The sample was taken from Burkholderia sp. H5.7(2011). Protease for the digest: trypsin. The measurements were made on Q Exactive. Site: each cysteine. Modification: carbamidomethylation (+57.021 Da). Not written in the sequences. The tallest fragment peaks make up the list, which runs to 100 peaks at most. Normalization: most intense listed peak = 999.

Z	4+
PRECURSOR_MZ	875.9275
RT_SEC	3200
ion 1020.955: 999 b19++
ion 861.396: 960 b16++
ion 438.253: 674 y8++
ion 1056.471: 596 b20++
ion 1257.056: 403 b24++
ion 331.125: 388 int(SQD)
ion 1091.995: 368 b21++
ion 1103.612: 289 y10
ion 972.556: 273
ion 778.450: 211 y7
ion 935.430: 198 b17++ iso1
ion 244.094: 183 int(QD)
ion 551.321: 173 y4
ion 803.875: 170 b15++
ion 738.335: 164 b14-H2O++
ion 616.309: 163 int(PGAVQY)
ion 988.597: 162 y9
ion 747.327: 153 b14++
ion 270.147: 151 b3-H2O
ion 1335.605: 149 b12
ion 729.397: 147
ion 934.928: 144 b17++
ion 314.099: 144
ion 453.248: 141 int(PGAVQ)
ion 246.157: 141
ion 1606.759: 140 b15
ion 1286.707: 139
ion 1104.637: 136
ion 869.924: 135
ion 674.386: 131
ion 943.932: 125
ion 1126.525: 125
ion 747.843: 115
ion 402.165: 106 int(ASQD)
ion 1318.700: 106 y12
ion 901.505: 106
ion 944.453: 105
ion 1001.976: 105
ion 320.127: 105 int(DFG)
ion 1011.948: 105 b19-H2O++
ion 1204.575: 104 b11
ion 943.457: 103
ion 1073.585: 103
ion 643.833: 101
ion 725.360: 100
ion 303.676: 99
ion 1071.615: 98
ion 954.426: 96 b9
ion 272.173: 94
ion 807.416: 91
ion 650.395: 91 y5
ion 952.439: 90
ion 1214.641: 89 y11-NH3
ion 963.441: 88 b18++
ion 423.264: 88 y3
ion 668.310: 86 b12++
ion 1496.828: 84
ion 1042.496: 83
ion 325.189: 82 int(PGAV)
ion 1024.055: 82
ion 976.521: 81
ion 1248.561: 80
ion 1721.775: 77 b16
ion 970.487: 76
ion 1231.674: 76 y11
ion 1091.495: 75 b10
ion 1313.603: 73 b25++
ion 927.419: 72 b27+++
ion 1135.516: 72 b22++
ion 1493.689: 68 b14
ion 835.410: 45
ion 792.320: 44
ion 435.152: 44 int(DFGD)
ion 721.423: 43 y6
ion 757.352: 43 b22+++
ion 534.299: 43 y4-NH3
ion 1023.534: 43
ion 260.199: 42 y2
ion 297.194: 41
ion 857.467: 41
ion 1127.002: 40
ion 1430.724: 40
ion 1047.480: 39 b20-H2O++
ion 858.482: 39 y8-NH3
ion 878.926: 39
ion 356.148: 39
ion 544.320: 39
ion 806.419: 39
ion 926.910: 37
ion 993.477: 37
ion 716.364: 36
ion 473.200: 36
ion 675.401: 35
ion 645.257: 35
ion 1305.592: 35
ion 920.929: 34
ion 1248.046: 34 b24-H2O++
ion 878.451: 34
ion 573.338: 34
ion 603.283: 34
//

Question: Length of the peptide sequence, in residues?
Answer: Peptide length = 33 residues.

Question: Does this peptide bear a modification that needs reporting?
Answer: No, none to report.

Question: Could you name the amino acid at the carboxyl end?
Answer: Lysine, K.

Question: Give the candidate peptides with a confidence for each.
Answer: STVEAEEAHHLMSALDFGDAASQDIPGAVQYLK (very strong, 99%)
Apparently also in the isolation window: AHTGLLDHVQVDYYGSM[+15.9949]VPISQVANLTLVDAR, 4+, precursor 875.45. Ions: y2 246.157, y5 573.338, y6 674.386, y9 972.556, y10 1071.615, y12 1286.707